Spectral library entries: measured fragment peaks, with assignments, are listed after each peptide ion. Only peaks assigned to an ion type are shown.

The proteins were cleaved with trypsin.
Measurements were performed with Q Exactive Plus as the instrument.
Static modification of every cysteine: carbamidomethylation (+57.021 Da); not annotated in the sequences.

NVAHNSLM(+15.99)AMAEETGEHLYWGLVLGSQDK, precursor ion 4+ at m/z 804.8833
262.139 -> 8 = y(2)
422.212 -> 8 = b(4)
433.692 -> 14 = b(8)-NH3^2
442.206 -> 26 = b(8)^2
477.230 -> 22 = y(4)
477.726 -> 30 = b(9)^2
534.251 -> 91 = y(5)
536.252 -> 15 = b(5)
623.291 -> 17 = b(6)
647.335 -> 100 = y(6)
718.359 -> 13 = b(7)-H2O
736.374 -> 30 = b(7)
746.403 -> 42 = y(7)
916.506 -> 42 = y(9)
954.441 -> 56 = b(9)
1057.489 -> 14 = a(10)
1066.512 -> 18 = y(19)^2
1085.495 -> 19 = b(10)
1102.594 -> 32 = y(10)
1179.522 -> 26 = b(21)^2
1248.622 -> 31 = y(11)-NH3
1265.658 -> 30 = y(11)
P(correct): 99%

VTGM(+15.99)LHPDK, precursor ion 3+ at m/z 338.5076
72.082 -> 100 = imm(V)
74.061 -> 20 = y(1)^2
84.081 -> 16 = imm(K-NH3)
86.097 -> 31 = imm(L/I)
110.072 -> 15 = imm(H)
129.103 -> 11 = y(1)-H2O
130.086 -> 10 = y(1)-NH3
131.081 -> 5 = TG-CO internal
141.066 -> 5 = TG-H2O internal
147.113 -> 11 = y(1)
159.077 -> 7 = TG internal
173.129 -> 7 = a(2)
201.123 -> 2 = b(2)
205.064 -> 6 = GM(+15.99) internal
213.086 -> 1 = PD internal
223.156 -> 2 = LH-CO internal
235.119 -> 2 = HP internal
251.151 -> 2 = LH internal
262.140 -> 8 = y(2)
306.112 -> 3 = TGM(+15.99) internal
341.181 -> 3 = y(3)-H2O
359.193 -> 33 = y(3)
375.201 -> 6 = y(7)-CH4SO^2
407.200 -> 5 = y(7)^2
455.207 -> 2 = GM(+15.99)LH internal
478.239 -> 5 = y(4)-H2O
496.252 -> 6 = y(4)
609.331 -> 3 = y(5)
692.375 -> 2 = y(6)-CH4SO
749.390 -> 6 = y(7)-CH4SO
756.365 -> 2 = y(6)
813.391 -> 3 = y(7)
P(correct): 99%

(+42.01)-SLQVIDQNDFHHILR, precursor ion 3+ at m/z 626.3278
175.118 -> 100 = y(1)
225.123 -> 90 = b(2)-H2O
243.134 -> 39 = b(2)
288.201 -> 44 = y(2)
371.192 -> 45 = b(3)
401.286 -> 33 = y(3)
470.262 -> 9 = b(4)
526.276 -> 8 = y(8)^2
538.346 -> 87 = y(4)
581.296 -> 8 = y(9)-H2O^2
581.793 -> 26 = y(9)-NH3^2
647.815 -> 32 = y(10)^2
675.405 -> 45 = y(5)
704.355 -> 43 = y(11)^2
753.894 -> 10 = y(12)^2
822.462 -> 38 = y(6)
937.498 -> 28 = y(7)
1051.545 -> 41 = y(8)
1162.576 -> 8 = y(9)-NH3
1179.596 -> 23 = y(9)
1294.616 -> 35 = y(10)
P(correct): 99%